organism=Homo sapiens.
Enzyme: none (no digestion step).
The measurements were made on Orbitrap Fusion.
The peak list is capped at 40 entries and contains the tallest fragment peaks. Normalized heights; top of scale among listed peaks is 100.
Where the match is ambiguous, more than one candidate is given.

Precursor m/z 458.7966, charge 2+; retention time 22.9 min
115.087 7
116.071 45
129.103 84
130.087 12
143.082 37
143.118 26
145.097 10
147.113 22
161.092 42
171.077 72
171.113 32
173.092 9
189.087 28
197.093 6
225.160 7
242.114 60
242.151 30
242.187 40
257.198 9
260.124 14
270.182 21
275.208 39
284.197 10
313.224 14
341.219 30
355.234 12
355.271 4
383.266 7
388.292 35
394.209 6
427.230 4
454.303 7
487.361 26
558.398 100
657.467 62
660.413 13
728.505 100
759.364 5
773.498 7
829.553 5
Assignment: STAVAVLKK
Estimated confidence: 99%
Not ruled out: none in contention
Modified residues: none
Elemental formula: C41H77N11O12
Precursor error: +3.6 ppm
Bond coverage: 8 of 8
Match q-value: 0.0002
Source protein: Rho guanine nucleotide exchange factor 10 (ARHGEF10, O15013)
Position in protein: 523-531
Organism: Homo sapiens
Order not shown by the fragments: none
What each peak is:
- 728.505: y7
- 558.398: y5
- 129.103: y1-H2O
- 171.077: b2-H2O
- 657.467: y6
- 242.114: b3-H2O
- 161.092: a2
- 242.187: int LK
- 275.208: y2
- 388.292: y3
- 171.113: int AV
- 341.219: int AVAV
- 242.151: int AVA
- 189.087: b2
- 487.361: y4
- 143.118: int AV-CO
- 147.113: y1
- 270.182: int VAV
- 260.124: b3
- 130.087: y1-NH3
- 145.097: int TA-CO
- 284.197: int AVL
- 257.198: y2-H2O
- 173.092: int TA
- 383.266: int VAVL
- 829.553: y8